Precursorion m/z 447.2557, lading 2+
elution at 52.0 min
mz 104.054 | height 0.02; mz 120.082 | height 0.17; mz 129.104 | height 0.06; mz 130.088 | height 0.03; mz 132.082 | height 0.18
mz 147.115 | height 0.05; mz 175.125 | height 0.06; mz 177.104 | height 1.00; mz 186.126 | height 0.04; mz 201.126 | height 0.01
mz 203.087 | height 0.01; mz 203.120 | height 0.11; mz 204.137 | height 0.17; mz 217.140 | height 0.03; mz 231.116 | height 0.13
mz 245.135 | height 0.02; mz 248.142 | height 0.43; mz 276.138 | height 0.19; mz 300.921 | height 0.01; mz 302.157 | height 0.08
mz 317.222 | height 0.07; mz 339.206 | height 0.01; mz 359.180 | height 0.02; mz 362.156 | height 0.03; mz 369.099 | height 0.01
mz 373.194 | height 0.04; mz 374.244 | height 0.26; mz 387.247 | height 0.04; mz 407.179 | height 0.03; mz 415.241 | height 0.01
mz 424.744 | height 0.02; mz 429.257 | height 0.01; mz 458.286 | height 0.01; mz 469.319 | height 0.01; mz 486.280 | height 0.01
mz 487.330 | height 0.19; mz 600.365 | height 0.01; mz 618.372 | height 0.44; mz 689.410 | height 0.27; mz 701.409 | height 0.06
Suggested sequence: (cam)-FAMIGLGK, probability 0.85
Formula: C41H68N10O10S; Calculated monoisotopic mass: 892.4841 Da; Mass error: +14.3 ppm; Intensity explained: 83%; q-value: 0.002; Source protein: Decarboxylating 6-phosphogluconate dehydrogenase (gnd, A0AB35G114); Position in protein: 3-10; Protein's organism: Leuconostoc gelidum; Order not shown by the fragments: none
Peaks accounted for: 147.115 (y1) | 204.137 (y2) | 317.222 (y3) | 374.244 (y4) | 487.330 (y5) | 618.372 (y6) | 689.410 (y7) | 276.138 (b2) | 407.179 (b3) | 129.104 (y1-H2O) | 130.088 (y1-NH3) | 186.126 (y2-H2O) | 177.104 (a1) | 248.142 (a2) | 203.087 (internal AM) | 217.140 (internal MI-CO) | 245.135 (internal MI) | 302.157 (internal MIG) | 373.194 (internal AMIG) | 415.241 (internal MIGL) | 104.054 (imm(M)) | 120.082 (imm(F))

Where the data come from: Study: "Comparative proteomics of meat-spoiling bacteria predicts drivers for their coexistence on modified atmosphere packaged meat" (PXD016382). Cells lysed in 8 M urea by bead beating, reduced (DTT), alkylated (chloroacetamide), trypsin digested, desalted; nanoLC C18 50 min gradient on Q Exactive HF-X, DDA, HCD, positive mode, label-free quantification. Sample details: material: bacterial cells; medium: meat simulation medium; time: exponential growth phase. For digestion, trypsin was used. Instrument = Q Exactive HF-X; fragmentation = HCD.